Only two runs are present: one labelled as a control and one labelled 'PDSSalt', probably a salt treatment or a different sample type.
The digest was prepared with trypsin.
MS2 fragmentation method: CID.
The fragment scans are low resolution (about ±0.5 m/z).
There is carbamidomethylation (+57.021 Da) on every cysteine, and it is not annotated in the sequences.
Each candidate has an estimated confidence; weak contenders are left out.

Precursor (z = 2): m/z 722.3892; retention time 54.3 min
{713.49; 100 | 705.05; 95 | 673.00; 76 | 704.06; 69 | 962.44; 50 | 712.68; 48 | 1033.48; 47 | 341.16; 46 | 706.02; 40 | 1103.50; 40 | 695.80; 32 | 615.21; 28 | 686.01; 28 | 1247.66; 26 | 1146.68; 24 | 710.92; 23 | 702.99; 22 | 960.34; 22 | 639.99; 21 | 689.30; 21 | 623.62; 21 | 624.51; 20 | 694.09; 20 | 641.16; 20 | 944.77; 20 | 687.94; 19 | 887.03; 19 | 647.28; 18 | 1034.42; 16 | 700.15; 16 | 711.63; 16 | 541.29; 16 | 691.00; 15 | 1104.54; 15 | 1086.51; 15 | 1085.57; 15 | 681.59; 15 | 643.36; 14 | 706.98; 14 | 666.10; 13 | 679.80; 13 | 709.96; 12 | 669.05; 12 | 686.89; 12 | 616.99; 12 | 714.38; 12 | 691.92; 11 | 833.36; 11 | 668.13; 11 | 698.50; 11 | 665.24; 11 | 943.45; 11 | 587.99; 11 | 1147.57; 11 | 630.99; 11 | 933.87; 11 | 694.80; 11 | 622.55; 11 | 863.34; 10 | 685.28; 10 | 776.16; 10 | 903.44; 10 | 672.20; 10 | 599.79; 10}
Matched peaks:
  341.16 y(3)
  541.29 y(5)
  833.36 y(7)
  962.44 y(8)
  1033.48 y(9)
  1146.68 y(10)
  1247.66 y(11)
  673.00 y(12)^2
  903.44 b(8)
  1103.50 b(10)
  1085.57 b(10)-H2O
  713.49 precursor-H2O^2
  1034.42 y(9) M+1
  1104.54 b(10) M+1
  1147.57 y(10) M+1
Candidates:
* VPTLAEEYSLPPK 99%
Modified residues: none | Formula: C67H106N14O21 | Intensity explained: 34% | Bonds covered: 8 of 12 | Residues whose order the peaks leave open: E7-Y8, S9-L10, P11-K13